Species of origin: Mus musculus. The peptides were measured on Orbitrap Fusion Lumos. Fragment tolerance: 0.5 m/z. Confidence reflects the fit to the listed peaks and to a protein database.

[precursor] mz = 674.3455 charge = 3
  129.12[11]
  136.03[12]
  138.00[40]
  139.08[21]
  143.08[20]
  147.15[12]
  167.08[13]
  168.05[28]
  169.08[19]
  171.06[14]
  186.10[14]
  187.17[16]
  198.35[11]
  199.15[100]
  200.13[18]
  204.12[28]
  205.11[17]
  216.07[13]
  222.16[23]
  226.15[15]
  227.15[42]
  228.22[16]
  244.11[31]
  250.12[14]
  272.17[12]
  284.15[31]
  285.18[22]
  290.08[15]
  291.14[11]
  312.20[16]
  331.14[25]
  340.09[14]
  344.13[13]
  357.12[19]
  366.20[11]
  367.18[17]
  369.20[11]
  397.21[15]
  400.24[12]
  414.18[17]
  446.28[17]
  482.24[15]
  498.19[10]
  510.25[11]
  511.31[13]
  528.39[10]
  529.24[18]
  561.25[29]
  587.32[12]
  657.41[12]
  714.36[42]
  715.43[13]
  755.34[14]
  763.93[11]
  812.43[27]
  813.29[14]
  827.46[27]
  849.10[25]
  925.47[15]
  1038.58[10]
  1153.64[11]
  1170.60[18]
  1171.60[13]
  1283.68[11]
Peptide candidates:
  LLGLNELDDLLGKES(+79.97)PSK (highly likely)
PTMs: phosphorylation on S15
Theoretical neutral mass: 2020.0130 Da
Explained intensity: 48%
Cleavages seen: 12 of 17
Protein: Plakophilin-4 (Pkp4, Q68FH0)
Stretches of unproven order: E6-D8, K13-E14, P16-S17
Ion assignments:
y1 147.15
y3 331.14
y4 498.19
y6 755.34
y7 812.43
y8 925.47
y9 1038.58
y10 1153.64
b2 227.15
b3 284.15
b4 397.21
b5 511.31
y1-H2O 129.12
y2-H2O 216.07
y4-H3PO4 400.24
y5-H3PO4 529.24
y6-H3PO4 657.41
y7-H3PO4 714.36
y8-H3PO4 827.46
y10-H3PO4++ 528.39
y11-H3PO4 1170.60
y12-H3PO4 1283.68
y14-H3PO4++ 763.93
y16-H3PO4++ 849.10
a2 199.15
y7-H3PO4 isotope 715.43
y7 isotope 813.29
y11-H3PO4 isotope 1171.60